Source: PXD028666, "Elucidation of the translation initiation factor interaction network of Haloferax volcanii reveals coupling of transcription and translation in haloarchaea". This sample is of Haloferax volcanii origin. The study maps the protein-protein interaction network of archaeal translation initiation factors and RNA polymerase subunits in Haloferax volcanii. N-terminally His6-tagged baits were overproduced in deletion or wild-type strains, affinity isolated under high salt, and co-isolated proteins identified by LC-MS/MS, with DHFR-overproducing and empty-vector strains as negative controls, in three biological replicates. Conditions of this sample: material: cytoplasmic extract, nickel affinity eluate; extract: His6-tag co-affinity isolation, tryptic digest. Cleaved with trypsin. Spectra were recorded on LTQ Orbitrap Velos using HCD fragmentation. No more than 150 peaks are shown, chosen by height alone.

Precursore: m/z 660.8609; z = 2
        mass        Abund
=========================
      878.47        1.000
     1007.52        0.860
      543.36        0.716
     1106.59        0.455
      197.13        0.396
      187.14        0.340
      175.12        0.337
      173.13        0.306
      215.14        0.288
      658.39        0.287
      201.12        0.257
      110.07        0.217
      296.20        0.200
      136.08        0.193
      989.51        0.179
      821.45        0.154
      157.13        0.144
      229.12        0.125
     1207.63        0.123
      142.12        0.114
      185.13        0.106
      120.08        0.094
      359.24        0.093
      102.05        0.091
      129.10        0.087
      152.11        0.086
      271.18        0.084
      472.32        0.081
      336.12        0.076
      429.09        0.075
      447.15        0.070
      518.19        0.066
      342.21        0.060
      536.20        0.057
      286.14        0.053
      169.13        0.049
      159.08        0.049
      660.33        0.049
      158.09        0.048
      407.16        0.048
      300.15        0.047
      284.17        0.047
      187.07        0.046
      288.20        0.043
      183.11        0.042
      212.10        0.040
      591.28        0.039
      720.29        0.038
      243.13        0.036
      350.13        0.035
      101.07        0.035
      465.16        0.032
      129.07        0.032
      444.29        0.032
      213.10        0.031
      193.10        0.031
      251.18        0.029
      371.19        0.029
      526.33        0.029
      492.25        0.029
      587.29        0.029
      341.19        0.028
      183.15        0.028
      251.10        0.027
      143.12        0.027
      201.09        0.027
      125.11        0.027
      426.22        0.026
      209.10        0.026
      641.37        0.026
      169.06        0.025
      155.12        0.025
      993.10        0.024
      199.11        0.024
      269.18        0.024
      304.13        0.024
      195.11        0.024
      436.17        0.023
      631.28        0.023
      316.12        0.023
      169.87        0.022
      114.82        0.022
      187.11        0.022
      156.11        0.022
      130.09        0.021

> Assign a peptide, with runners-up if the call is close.
LTVEGYDALALR [0.99]

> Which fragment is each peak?
102.05 immonium E; 136.08 immonium Y; 157.13 AL-CO internal; 158.09 y1-NH3; 159.08 EG-CO internal; 173.13 TV-CO internal; 175.12 y1; 183.11 TV-H2O internal; 185.13 AL internal; 187.07 EG internal; 187.14 a2; 197.13 b2-H2O; 201.12 TV internal; 215.14 b2; 229.12 VE internal; 271.18 y2-NH3; 286.14 VEG internal; 288.20 y2; 296.20 b3-H2O; 336.12 GYD internal; 342.21 y3-NH3; 350.13 EGY internal; 359.24 y3; 371.19 DALA internal; 407.16 GYDA internal; 465.16 EGYD internal; 472.32 y4; 526.33 y5-NH3; 543.36 y5; 658.39 y6; 821.45 y7; 878.47 y8; 989.51 y9-H2O; 1007.52 y9; 1106.59 y10; 1207.63 y11

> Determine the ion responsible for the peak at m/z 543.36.
m/z 543.36 = y5; the last 5 residues (ALALR), charge 1+.

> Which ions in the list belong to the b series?
b2.